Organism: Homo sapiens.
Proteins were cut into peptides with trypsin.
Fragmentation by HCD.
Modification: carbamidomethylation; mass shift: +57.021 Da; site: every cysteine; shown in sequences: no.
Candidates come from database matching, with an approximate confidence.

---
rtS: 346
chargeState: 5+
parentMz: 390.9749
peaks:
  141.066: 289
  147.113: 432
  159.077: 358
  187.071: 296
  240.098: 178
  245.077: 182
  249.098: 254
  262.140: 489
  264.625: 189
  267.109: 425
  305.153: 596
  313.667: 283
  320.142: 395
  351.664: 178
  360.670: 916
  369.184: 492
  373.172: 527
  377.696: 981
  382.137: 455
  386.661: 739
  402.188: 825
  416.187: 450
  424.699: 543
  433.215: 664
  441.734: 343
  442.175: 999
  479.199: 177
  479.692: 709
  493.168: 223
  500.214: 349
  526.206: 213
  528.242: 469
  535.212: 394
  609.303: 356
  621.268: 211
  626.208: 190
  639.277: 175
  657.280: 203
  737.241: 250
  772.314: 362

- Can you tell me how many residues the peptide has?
  It has 16 residues.

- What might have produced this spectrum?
  VKHEDQQQGEDEHQ(deam)DK
Assignment confidence: almost certain

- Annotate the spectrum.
  147.113 (y1), 159.077 (internal GE-CO), 187.071 (internal GE), 245.077 (internal ED), 249.098 (internal HE-H2O), 262.140 (y2), 264.625 (y4++), 267.109 (internal HE), 305.153 (b5++), 320.142 (y5-H2O++), 360.670 (b6-NH3++), 369.184 (b6++), 373.172 (y3-H2O), 382.137 (internal HED), 386.661 (y6++), 424.699 (b7-NH3++), 433.215 (b7++), 442.175 (y7-H2O++), 479.692 (y8++), 500.214 (internal DQQQ), 528.242 (y4), 535.212 (y9-NH3++), 609.303 (b5), 639.277 (y5-H2O), 657.280 (y5), 772.314 (y6)

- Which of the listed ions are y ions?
  y1, y2, y4, y5, y6 and y8.

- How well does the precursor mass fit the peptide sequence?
  The error is +1.5 ppm relative to the theoretical m/z of 390.9743.

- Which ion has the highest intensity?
  The peak at m/z 442.175 comes from y7-H2O++, that is, the last 7 residues (EDEHQDK), charge 2+ after loss of water.

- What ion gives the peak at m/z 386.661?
  m/z 386.661 represents y6++, namely the last 6 residues (DEHQDK), charge 2+.